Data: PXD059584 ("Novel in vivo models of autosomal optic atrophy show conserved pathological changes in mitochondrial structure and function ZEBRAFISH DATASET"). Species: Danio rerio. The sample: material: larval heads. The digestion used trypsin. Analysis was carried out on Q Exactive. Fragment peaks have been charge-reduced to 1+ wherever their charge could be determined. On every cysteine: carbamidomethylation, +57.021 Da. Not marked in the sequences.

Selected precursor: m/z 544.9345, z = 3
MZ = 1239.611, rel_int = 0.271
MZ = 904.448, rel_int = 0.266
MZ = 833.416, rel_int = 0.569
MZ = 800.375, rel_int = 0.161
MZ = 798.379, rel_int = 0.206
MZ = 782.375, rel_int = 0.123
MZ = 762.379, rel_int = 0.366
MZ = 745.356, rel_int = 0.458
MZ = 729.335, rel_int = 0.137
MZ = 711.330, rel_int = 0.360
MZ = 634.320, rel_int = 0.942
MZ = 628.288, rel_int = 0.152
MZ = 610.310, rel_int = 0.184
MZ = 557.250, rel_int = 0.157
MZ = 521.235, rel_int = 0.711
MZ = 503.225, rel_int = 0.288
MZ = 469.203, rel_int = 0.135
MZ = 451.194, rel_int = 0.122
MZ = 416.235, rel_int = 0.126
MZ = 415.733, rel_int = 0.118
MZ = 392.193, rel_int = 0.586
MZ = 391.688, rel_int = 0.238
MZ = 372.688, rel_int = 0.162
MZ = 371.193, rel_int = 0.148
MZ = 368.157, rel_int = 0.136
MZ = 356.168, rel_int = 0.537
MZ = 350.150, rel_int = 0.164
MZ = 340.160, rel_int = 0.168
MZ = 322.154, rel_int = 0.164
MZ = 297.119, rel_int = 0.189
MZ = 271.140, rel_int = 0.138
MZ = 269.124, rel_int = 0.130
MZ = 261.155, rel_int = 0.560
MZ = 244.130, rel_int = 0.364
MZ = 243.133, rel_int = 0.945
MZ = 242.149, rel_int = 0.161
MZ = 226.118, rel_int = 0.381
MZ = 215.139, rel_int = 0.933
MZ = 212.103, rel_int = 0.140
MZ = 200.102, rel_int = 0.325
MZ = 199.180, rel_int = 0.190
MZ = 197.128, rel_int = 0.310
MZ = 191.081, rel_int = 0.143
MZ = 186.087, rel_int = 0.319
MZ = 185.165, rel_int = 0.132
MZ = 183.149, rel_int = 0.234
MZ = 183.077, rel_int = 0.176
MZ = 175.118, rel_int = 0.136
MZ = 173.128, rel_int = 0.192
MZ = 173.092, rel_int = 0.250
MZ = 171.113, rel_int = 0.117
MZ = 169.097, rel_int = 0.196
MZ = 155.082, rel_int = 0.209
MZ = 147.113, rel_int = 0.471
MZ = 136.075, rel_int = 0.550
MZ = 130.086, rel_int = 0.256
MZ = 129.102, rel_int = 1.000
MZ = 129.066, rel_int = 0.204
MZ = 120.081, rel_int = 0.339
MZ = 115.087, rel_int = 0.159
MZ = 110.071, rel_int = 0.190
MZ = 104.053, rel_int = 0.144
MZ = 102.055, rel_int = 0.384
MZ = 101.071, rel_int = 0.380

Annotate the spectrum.
101.071 immonium Q
102.055 immonium E
104.053 immonium M
129.066 internal-AG
129.102 y1-H2O
130.086 y1-NH3
147.113 y1
155.082 internal-AT-H2O
173.092 internal-AT
186.087 internal-AGG
200.102 internal-AQ
215.139 a2
242.149 internal-QI
243.133 b2
244.130 y2-NH3
261.155 y2
271.140 internal-AAQ
371.193 internal-QIE
372.688 y6-H2O++
392.193 y3
503.225 y4-H2O
521.235 y4
557.250 b6
628.288 b7
634.320 y5
711.330 b8-H2O
729.335 b8
745.356 y6-NH3
762.379 y6
782.375 b9-H2O
800.375 b9
833.416 y7
904.448 y8

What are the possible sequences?
LEEAGGATAAQIEMNK
Assignment confidence: 99%

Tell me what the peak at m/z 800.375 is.
m/z 800.375 corresponds to b9, i.e. the first 9 residues (LEEAGGATA), charge 1+.

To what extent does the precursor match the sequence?
Calc. m/z 544.9348, error -0.5 ppm.

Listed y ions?
y1, y2, y3, y4, y5, y6, y7 and y8.